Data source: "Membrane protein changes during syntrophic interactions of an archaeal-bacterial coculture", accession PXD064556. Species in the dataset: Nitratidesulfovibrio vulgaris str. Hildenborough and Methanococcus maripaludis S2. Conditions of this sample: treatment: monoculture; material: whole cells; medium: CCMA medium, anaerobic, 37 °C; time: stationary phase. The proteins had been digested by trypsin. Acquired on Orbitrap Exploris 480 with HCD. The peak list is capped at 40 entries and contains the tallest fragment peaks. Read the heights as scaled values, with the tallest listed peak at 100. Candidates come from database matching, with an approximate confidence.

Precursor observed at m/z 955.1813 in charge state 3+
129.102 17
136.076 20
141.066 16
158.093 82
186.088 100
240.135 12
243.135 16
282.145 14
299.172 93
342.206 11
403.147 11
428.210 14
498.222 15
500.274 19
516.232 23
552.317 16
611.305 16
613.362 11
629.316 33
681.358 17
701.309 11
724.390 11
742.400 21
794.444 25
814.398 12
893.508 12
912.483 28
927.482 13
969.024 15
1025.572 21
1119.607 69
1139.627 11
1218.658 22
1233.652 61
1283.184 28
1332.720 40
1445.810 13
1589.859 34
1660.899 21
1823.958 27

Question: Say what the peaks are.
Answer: 552.317 [y4], 681.358 [y5], 794.444 [y6], 893.508 [y7], 1119.607 [y9], 1233.652 [y10], 1332.720 [y11], 1445.810 [y12], 1589.859 [y14], 1660.899 [y15], 1823.958 [y16], 912.483 [y16++], 969.024 [y17++], 1025.572 [y18++], 1139.627 [y20++], 1218.658 [y22++], 1283.184 [y23++], 186.088 [b2], 299.172 [b3], 428.210 [b4], 701.309 [b7], 814.398 [b8], 927.482 [b9], 129.102 [y1-H2O], 282.145 [b3-NH3], 498.222 [b5-NH3], 158.093 [a2], 243.135 [int. IE], 342.206 [int. DIL], 403.147 [int. ESAD], 136.076 [imm. Y]

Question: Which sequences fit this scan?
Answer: {"NAIESADILIYAGSLVNPEVLEYNKK": "99%"}

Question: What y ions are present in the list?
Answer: y4, y5, y6, y7, y9, y10, y11, y12, y14, y15, y16, y17, y18, y20, y22 and y23.